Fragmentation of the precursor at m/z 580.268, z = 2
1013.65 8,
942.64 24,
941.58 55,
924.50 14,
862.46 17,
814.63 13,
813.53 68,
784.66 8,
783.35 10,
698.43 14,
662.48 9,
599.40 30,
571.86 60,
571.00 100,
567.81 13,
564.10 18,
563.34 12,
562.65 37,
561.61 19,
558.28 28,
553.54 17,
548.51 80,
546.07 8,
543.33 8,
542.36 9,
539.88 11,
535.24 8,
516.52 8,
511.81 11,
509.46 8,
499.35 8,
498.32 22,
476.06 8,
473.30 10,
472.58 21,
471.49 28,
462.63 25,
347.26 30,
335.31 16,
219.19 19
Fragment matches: 335.31 -> y3, 498.32 -> y4, 599.40 -> y5, 698.43 -> y6, 813.53 -> y7, 941.58 -> y8, 471.49 -> y8 2+, 219.19 -> b2, 347.26 -> b3, 662.48 -> b6, 1013.65 -> b9, 924.50 -> y8-NH3, 571.00 -> parent-H2O 2+, 499.35 -> y4 isotope, 814.63 -> y7 isotope, 942.64 -> y8 isotope
Top hit: M(+15.99)AQDVTYSTK, probability 99%
Modifications: oxidation on M1; Formula: C48H78N12O19S; Backbone bonds with an ion: 7 of 9; Stretches of unproven order: M1-A2, S8-T9

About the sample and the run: Species in the dataset: Bathymodiolus thermophilus and Bathymodiolus azoricus. Sample conditions: material: gill tissue. Proteins were subjected to digestion with trypsin. Expect fragment mass errors of up to 0.5 m/z.